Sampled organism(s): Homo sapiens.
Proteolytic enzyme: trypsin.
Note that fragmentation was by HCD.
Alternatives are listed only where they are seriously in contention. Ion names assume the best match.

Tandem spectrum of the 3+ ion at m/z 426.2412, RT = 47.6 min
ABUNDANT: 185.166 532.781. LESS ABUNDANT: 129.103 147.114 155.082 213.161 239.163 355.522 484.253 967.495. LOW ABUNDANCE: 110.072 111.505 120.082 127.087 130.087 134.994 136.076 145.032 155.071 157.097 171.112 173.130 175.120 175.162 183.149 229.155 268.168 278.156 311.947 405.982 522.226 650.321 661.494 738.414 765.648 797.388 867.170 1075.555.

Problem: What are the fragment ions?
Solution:
  147.114 y1
  278.156 y2
  522.226 y4
  650.321 y5
  797.388 y6
  967.495 y8
  484.253 y8 2+
  532.781 y9 2+
  355.522 y9 3+
  213.161 b2
  129.103 y1-H2O
  130.087 y1-NH3
  185.166 a2
  127.087 int. PG-CO
  155.082 int. PG
  268.168 int. PGL
  120.082 immonium F

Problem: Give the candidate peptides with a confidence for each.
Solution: LVPGLFKDEMK
Estimated confidence: 0.99